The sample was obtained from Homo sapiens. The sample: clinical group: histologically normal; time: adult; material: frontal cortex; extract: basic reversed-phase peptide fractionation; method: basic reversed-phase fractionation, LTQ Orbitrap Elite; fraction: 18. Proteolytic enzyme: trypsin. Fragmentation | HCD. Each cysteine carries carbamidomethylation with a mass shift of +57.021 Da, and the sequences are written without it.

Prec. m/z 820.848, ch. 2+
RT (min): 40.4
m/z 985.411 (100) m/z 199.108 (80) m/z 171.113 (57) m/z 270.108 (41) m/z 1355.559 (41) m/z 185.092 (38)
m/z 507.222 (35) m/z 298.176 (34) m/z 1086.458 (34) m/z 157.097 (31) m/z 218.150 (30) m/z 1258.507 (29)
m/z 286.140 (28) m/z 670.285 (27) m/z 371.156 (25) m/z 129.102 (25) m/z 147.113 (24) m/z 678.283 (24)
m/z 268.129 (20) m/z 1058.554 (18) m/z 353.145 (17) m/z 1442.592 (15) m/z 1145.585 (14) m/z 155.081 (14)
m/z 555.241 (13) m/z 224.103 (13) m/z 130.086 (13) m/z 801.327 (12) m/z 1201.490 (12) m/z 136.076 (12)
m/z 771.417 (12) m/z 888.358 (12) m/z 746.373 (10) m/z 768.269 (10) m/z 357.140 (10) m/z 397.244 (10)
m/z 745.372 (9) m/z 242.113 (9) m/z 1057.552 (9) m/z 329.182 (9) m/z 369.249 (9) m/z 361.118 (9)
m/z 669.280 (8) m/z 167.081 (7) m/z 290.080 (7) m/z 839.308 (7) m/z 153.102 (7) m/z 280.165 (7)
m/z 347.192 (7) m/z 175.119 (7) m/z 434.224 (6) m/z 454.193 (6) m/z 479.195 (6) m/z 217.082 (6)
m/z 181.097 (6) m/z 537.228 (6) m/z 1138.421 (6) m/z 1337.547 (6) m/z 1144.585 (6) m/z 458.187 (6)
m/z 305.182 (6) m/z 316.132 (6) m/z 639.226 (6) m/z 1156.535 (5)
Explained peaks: y1 +K at 147.113, y2 +A at 218.150, y3 +E at 347.192, y4 +C at 507.222, y5 +Y at 670.285, y6 +M at 801.327, y7 +S at 888.358, y8 +P at 985.411, y9 +T at 1086.458, y10 +D at 1201.490, y11 +G at 1258.507, y12 +P at 1355.559, y12^2 at 678.283, y13 +S at 1442.592, b2 +TP at 199.108, b3 +S at 286.140, b6 +PGD at 555.241, y1-18 at 129.102, y1-17 at 130.086, y3-18 at 329.182, y12-18 at 1337.547, y12-18^2 at 669.280, b2-18 at 181.097, b3-18 at 268.129, b6-18 at 537.228, a2 at 171.113, int(PG) at 155.081, int(PS-28) at 157.097, int(PS-18) at 167.081, int(PS) at 185.092, int(DT) at 217.082, int(SPG-18) at 224.103, int(SPG) at 242.113, int(PGD) at 270.108, int(CE) at 290.080, int(PSM) at 316.132, int(SPGD) at 357.140, int(CEA) at 361.118, int(PGDT) at 371.156, int(PSPGD) at 454.193, int(PSMY) at 479.195, int(PSMYC) at 639.226, int(PSMYCE) at 768.269, imm Y at 136.076
ID: TPSPGDTPSMYCEAK (very strong)
Calculated monoisotopic mass: 1639.6858 Da
Share of listed intensity explained: 82%
Protein match: Double-stranded RNA-specific editase B2 (ADARB2, Q9NS39)
Protein positions: 686-700
Protein's organism: Homo sapiens
Neutral mass: 1639.681 Da